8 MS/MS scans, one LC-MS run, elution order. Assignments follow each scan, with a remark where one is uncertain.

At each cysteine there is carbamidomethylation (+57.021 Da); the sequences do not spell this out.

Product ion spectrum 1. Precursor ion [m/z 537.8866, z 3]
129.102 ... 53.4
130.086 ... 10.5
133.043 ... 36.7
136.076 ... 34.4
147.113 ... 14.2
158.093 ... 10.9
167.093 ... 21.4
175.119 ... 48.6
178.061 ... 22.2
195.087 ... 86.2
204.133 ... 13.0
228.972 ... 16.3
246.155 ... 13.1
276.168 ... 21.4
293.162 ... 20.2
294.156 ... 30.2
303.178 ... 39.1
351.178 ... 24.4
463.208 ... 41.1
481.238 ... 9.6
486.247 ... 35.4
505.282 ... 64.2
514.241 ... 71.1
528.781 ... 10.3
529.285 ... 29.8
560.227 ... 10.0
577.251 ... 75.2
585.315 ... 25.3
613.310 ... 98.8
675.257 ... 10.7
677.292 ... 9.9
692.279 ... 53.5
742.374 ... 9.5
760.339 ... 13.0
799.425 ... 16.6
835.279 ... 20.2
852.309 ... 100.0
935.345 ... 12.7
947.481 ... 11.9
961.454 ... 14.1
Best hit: GHVGYVM(ox)CDNCGAR
Reliability: very strong
Could also be: none
Chemical formula: C63H98N22O22S3
Theoretical neutral mass: 1610.6388 Da
Neutral mass: 1610.638 Da
Identified fragments:
175.119  y1 +R
246.155  y2 +A
303.178  y3 +G
463.208  y4 +C
577.251  y5 +N
692.279  y6 +D
852.309  y7 +C
195.087  b2 +GH
294.156  b3 +V
351.178  b4 +G
514.241  b5 +Y
613.310  b6 +V
760.339  b7 +M(ox)
158.093  y1-NH3
560.227  y5-NH3
675.257  y6-NH3
835.279  y7-NH3
935.345  y8-CH4SO
167.093  a2
486.247  a5
585.315  a6
133.043  imm(C(cam))
136.076  imm(Y)

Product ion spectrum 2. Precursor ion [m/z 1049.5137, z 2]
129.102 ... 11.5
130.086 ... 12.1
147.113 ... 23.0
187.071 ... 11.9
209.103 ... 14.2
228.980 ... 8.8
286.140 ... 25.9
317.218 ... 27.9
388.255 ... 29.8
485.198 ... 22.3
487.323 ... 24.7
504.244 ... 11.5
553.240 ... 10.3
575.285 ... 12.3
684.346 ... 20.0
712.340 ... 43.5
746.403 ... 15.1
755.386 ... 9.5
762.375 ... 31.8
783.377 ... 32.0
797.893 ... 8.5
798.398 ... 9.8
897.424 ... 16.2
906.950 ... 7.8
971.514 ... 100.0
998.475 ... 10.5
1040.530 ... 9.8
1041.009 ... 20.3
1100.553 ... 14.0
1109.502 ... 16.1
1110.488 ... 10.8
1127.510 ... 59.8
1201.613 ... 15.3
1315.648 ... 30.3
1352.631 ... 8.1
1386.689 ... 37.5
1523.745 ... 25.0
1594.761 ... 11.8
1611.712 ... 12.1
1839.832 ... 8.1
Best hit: GEVFAAHANTEPGAGSDVAGIK
Reliability: very strong
Could also be: none
Chemical formula: C90H140N26O32
Theoretical neutral mass: 2097.0127 Da
Neutral mass: 2097.013 Da
Identified fragments:
147.113  y1 +K
317.218  y3 +GI
388.255  y4 +A
487.323  y5 +V
746.403  y8 +GSD
971.514  y11 +PGA
1100.553  y12 +E
1201.613  y13 +T
1315.648  y14 +N
1386.689  y15 +A
1523.745  y16 +H
762.375  y16^2+
797.893  y17^2+ +A
906.950  y19^2+ +FA
187.071  b2 +GE
286.140  b3 +V
504.244  b5 +FA
575.285  b6 +A
712.340  b7 +H
783.377  b8 +A
897.424  b9 +N
998.475  b10 +T
1127.510  b11 +E
1352.631  b14 +PGA
1611.712  b17 +GSD
129.102  y1-H2O
130.086  y1-NH3
1109.502  b11-H2O
1110.488  b11-NH3
684.346  a7
755.386  a8
1041.009  p-NH3^2+
209.103  int(AH)
485.198  int(PGAGSD)
798.398  y17^2+ isotope

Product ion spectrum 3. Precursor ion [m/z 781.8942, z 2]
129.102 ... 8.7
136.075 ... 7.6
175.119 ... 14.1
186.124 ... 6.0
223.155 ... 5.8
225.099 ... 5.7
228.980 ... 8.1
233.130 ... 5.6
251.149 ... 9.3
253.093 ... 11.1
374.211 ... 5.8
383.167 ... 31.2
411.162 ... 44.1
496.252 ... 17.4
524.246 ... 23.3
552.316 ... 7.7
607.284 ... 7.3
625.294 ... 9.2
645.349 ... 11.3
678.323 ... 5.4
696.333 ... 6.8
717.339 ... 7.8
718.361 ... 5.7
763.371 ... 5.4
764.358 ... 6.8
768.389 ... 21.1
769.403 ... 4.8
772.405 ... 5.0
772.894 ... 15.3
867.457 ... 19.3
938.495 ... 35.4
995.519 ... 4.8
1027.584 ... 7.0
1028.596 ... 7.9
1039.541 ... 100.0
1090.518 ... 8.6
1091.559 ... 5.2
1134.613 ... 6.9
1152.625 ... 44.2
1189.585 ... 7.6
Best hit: M(ox)IIVGGTATNGIDER
Reliability: weak
Could also be: none
Neutral mass: 1561.774 Da
Identified fragments:
175.119  y1 +R
1090.518  y11
1189.585  y12 +V
374.211  b3 +M(ox)II
233.130  a2
772.894  p-H2O^2+

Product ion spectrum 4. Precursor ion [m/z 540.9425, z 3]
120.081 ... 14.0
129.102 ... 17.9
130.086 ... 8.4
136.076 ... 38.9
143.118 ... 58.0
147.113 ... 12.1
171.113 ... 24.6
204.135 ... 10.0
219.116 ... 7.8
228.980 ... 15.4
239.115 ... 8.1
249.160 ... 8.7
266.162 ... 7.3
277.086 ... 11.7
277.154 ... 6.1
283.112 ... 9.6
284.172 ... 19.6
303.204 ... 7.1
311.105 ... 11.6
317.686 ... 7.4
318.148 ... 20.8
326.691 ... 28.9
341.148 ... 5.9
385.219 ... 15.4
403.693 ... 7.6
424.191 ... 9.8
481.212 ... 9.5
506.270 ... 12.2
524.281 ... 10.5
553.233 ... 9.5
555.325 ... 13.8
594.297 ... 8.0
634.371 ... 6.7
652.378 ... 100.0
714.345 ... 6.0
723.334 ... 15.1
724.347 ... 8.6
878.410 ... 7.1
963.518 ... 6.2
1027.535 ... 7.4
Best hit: AVM(ox)YLEM(ox)VPGITHK
Reliability: very strong
Could also be: none
Chemical formula: C72H117N17O21S2
Theoretical neutral mass: 1619.8051 Da
Neutral mass: 1619.806 Da
Identified fragments:
147.113  y1 +K
284.172  y2 +H
385.219  y3 +T
555.325  y5 +GI
652.378  y6 +P
326.691  y6^2+
171.113  b2 +AV
318.148  b3 +M(ox)
481.212  b4 +Y
594.297  b5 +L
723.334  b6 +E
129.102  y1-H2O
130.086  y1-NH3
266.162  y2-H2O
634.371  y6-H2O
317.686  y6-H2O^2+
143.118  a2
239.115  int(TH)
249.160  int(YL-CO)
277.086  int(EM(ox))
277.154  int(YL)
283.112  int(M(ox)Y-CO)
311.105  int(M(ox)Y)
424.191  int(M(ox)YL)
506.270  int(PGITH)
553.233  int(M(ox)YLE)
136.076  imm(Y)

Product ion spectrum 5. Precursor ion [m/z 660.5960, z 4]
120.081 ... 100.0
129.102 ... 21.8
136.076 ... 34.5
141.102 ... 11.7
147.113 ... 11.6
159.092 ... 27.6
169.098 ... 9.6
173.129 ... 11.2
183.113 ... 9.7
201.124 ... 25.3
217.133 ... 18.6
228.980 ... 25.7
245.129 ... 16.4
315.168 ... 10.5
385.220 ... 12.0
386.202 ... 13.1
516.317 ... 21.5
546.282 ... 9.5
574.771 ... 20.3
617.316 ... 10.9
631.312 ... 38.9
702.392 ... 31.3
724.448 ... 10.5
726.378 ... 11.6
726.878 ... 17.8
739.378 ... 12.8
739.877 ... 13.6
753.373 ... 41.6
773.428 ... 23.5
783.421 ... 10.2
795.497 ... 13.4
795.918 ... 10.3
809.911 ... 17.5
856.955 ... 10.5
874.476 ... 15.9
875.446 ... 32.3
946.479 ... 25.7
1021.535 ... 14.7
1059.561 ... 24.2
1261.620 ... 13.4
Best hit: APSLGM(ox)HIGHMIPFIFTAWLQQK
Reliability: weak
Could also be: APSLGMHIGHM(ox)IPFIFTAWLQQK, very weak
Neutral mass: 2638.355 Da
Identified fragments for the leading candidate:
147.113  y1 +K
516.317  y4 +LQQ
702.392  y5 +W
773.428  y6 +A
874.476  y7 +T
1021.535  y8 +F
169.098  b2 +AP
574.771  b11^2+
1261.620  b12 +I
631.312  b12^2+
753.373  b14^2+ +PF
809.911  b15^2+ +I
129.102  y1-H2O
385.220  y3-H2O
386.202  y3-NH3
141.102  a2
173.129  int(SL-CO)
183.113  int(SL-H2O)
201.124  int(SL)
217.133  int(PF-CO)
245.129  int(PF)
120.081  imm(F)
159.092  imm(W)

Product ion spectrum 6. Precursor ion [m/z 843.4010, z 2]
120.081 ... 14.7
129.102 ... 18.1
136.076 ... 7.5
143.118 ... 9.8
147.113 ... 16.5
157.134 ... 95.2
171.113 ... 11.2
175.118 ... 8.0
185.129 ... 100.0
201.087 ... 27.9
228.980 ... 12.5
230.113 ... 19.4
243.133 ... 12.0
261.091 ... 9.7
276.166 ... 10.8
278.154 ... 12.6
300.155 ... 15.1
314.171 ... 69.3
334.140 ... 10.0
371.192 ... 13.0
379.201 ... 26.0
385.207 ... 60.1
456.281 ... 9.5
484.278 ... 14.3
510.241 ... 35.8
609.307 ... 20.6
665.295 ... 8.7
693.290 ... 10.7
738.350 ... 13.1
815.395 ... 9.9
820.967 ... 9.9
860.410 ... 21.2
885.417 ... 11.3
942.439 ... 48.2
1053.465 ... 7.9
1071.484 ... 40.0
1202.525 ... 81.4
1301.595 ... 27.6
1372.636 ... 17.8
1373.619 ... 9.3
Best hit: ALEAVMEGFEVMTMK
Reliability: very strong
Could also be: none
Chemical formula: C73H120N16O23S3
Theoretical neutral mass: 1684.7874 Da
Neutral mass: 1684.787 Da
Identified fragments:
147.113  y1 +K
278.154  y2 +M
379.201  y3 +T
510.241  y4 +M
609.307  y5 +V
738.350  y6 +E
885.417  y7 +F
942.439  y8 +G
1071.484  y9 +E
1202.525  y10 +M
1301.595  y11 +V
1372.636  y12 +A
185.129  b2 +AL
314.171  b3 +E
385.207  b4 +A
484.278  b5 +V
129.102  y1-H2O
1053.465  y9-H2O
157.134  a2
456.281  a5
143.118  int(AV-CO)
171.113  int(AV)
201.087  int(EA)
243.133  int(LE)
261.091  int(ME)
300.155  int(EAV)
334.140  int(EGF)
120.081  imm(F)

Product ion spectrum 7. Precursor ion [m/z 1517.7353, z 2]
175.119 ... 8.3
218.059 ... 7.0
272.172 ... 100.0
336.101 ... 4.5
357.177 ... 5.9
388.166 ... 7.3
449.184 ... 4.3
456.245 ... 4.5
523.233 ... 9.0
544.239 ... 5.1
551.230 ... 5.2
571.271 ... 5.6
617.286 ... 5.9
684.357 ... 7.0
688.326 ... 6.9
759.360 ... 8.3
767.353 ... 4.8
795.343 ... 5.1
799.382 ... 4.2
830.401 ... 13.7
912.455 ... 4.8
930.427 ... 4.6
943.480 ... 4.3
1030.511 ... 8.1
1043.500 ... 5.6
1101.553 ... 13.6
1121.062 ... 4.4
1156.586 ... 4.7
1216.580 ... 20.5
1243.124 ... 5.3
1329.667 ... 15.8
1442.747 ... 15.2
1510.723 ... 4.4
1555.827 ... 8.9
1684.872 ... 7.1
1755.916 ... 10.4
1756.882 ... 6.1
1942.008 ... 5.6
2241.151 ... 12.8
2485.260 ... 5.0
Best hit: DAGLVDILSFCYGLSETDVQVLM(ox)GLM(ox)R
Reliability: weak
Could also be: none
Neutral mass: 3033.456 Da
Identified fragments:
175.119  y1 +R
1510.723  y13
357.177  b4
456.245  b5 +V
571.271  b6 +D
684.357  b7 +I

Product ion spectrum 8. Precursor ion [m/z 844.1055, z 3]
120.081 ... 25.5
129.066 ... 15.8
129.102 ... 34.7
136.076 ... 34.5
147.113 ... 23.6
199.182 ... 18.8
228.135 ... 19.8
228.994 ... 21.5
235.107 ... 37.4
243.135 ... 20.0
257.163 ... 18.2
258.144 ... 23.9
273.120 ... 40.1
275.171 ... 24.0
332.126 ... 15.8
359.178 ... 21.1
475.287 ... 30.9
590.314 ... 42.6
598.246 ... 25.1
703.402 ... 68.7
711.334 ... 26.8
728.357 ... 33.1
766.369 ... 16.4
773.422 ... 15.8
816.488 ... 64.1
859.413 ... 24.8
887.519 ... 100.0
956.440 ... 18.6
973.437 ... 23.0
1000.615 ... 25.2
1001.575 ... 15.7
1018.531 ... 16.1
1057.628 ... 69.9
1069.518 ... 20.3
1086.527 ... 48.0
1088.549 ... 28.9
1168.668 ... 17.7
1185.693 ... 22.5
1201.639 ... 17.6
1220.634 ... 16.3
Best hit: SGQLDNLMNLMQQGLALLDTVQK
Reliability: very strong
Could also be: none
Chemical formula: C107H184N30O36S2
Theoretical neutral mass: 2529.2931 Da
Neutral mass: 2529.295 Da
Identified fragments:
147.113  y1 +K
275.171  y2 +Q
475.287  y4 +TV
590.314  y5 +D
703.402  y6 +L
816.488  y7 +L
887.519  y8 +A
1000.615  y9 +L
1057.628  y10 +G
1185.693  y11 +Q
273.120  b3 +SGQ
728.357  b7
859.413  b8 +M
973.437  b9 +N
1086.527  b10 +L
129.102  y1-H2O
257.163  y2-H2O
258.144  y2-NH3
1168.668  y11-NH3
598.246  b6-NH3
711.334  b7-NH3
228.135  int(NL)
359.178  int(NLM)

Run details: Protein digestion was performed with trypsin. Fragmentation was carried out by HCD, with Orbitrap Exploris 480 as the instrument.